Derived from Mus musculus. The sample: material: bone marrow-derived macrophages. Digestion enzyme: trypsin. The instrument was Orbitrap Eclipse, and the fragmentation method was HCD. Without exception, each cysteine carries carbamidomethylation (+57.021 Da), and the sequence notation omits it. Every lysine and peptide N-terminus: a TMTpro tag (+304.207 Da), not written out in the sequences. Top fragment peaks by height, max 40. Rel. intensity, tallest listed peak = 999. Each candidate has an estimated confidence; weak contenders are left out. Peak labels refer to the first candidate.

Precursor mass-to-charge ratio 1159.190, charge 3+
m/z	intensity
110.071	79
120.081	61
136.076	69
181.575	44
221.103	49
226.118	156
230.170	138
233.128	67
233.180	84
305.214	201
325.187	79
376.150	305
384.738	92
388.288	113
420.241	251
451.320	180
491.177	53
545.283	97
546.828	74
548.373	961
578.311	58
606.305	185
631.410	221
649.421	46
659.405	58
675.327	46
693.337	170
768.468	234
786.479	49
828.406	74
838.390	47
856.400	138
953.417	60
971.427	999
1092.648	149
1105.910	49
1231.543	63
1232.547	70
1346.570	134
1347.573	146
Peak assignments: 451.32 is y1, 548.37 is y2, 420.24 is b1, 606.31 is b3, 693.34 is b4, 856.40 is b5, 971.43 is b6, 1231.54 is b8, 1346.57 is b9, 631.41 is y3-H3PO4, 768.47 is y4-H3PO4, 384.74 is y4-H3PO4²⁺, 1092.65 is y7-H3PO4, 546.83 is y7-H3PO4²⁺, 675.33 is b4-H2O, 838.39 is b5-H2O, 953.42 is b6-H2O, 578.31 is a3, 828.41 is a5, 226.12 is internal-PQ, 325.19 is internal-PQV, 376.15 is internal-YDP, 491.18 is internal-DPYD, 110.07 is immonium H, 120.08 is immonium F, 136.08 is immonium Y, 305.21 is whole tag, 1232.55 is b8 iso1, 1347.57 is b9 iso1
Suggested sequence: DGESYDPYDFSEAETQM(ox)PQVHT(ph)PK
Probability correct: 98%
Other possibilities: none close
Mods: oxidation on M17 and phosphorylation on T22
Monoisotopic mass: 3474.5460 Da
Intensity explained: 87%
Cleavages seen: 9 of 23
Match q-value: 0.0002
Observed mass: 3474.548 Da